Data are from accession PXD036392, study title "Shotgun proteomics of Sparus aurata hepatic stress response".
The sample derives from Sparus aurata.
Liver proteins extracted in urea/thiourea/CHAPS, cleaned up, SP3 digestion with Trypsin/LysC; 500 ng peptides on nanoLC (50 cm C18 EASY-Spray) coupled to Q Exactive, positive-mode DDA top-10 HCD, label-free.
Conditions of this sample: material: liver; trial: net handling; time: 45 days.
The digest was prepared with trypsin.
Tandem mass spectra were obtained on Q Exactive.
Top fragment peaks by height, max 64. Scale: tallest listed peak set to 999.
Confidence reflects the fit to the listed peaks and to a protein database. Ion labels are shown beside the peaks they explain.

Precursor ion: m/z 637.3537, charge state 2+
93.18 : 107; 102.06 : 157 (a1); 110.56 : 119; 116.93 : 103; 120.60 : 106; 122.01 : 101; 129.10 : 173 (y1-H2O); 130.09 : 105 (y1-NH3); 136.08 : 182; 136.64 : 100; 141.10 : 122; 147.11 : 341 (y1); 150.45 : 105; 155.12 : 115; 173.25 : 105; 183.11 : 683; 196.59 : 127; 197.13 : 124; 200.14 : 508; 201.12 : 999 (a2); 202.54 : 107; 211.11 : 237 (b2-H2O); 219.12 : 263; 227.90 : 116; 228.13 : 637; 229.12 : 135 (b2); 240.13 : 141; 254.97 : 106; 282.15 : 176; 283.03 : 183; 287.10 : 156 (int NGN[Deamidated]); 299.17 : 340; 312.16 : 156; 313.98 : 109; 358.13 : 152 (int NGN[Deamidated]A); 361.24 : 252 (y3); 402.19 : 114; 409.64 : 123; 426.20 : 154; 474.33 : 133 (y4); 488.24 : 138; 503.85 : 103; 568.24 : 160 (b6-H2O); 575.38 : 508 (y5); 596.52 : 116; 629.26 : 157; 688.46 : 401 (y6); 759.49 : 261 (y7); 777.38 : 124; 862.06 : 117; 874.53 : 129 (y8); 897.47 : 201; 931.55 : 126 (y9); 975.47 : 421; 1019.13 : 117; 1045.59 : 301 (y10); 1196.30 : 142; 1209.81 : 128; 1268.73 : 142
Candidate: EVNGN[Deamidated]ALTLTLK (0.95)
Molecular formula: C55H96N14O20; Mass error: +0.2 ppm; Bond coverage: 9 of 11; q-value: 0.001